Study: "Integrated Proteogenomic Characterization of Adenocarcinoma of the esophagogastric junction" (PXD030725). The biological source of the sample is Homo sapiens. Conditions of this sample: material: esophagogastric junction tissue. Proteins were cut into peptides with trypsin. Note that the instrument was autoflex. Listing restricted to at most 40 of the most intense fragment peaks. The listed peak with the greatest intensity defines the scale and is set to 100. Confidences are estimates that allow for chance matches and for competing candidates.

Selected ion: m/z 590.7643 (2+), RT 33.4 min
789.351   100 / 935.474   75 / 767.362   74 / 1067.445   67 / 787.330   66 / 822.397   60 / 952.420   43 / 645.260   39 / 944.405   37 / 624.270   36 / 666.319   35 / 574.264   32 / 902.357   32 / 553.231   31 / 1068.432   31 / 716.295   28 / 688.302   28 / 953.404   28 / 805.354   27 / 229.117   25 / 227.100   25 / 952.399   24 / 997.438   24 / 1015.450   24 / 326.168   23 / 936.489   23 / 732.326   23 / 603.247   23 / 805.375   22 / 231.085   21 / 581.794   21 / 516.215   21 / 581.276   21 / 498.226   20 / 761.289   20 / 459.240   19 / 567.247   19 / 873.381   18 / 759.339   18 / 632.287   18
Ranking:
  IDYGTGHEAAF [99%]
PTMs: none; Formula: C53H73N13O18; Theoretical neutral mass: 1179.5197 Da; Precursor error: -4.7 ppm; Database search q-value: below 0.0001; From protein: Serine/threonine-protein phosphatase 2A activator (PTPA, Q15257); Precursor neutral mass: 1179.514 Da; Termini: one end was not made by the enzyme
Peak annotations:
789.351   100 y8 / 935.474   75 none / 767.362   74 none / 1067.445   67 y10 / 787.330   66 none / 822.397   60 none / 952.420   43 y9 / 645.260   39 none / 944.405   37 b9 / 624.270   36 none / 666.319   35 none / 574.264   32 y5 / 902.357   32 none / 553.231   31 none / 1068.432   31 none / 716.295   28 none / 688.302   28 none / 953.404   28 none / 805.354   27 none / 229.117   25 b2 / 227.100   25 none / 952.399   24 none / 997.438   24 b10-H2O / 1015.450   24 b10 / 326.168   23 none / 936.489   23 none / 732.326   23 y7 / 603.247   23 none / 805.375   22 none / 231.085   21 none / 581.794   21 none / 516.215   21 none / 581.276   21 none / 498.226   20 none / 761.289   20 none / 459.240   19 none / 567.247   19 none / 873.381   18 b8 / 759.339   18 none / 632.287   18 none